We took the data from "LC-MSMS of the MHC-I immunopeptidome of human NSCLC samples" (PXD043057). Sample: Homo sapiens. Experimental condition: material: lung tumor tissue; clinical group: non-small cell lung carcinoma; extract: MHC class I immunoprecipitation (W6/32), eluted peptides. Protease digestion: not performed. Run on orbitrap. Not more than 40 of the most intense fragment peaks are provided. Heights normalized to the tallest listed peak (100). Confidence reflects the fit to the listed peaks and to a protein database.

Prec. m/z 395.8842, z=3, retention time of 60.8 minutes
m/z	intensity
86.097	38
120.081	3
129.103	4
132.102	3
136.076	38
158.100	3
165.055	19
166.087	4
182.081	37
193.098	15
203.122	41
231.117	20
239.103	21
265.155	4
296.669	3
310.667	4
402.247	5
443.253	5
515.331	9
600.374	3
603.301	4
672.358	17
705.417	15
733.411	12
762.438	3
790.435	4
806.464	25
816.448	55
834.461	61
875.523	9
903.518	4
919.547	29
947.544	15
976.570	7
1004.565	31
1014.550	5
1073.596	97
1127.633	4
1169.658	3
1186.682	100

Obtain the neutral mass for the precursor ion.
The neutral mass is 1184.631 Da, from (m/z − 1.00728) × 3.

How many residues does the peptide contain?
10 residues.

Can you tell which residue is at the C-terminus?
Tyrosine [Y].

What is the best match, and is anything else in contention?
- RRSGYITIGY [high, 99%]

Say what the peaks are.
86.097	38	immonium L/I
120.081	3	unknown
129.103	4	unknown
132.102	3	unknown
136.076	38	immonium Y
158.100	3	unknown
165.055	19	unknown
166.087	4	unknown
182.081	37	y1
193.098	15	unknown
203.122	41	unknown
231.117	20	unknown
239.103	21	y2
265.155	4	unknown
296.669	3	unknown
310.667	4	b5^2
402.247	5	unknown
443.253	5	unknown
515.331	9	unknown
600.374	3	unknown
603.301	4	b5-NH3
672.358	17	unknown
705.417	15	a6
733.411	12	b6
762.438	3	unknown
790.435	4	unknown
806.464	25	a7
816.448	55	b7-H2O
834.461	61	b7
875.523	9	unknown
903.518	4	unknown
919.547	29	a8
947.544	15	b8
976.570	7	a9
1004.565	31	b9
1014.550	5	unknown
1073.596	97	unknown
1127.633	4	unknown
1169.658	3	unknown
1186.682	100	unknown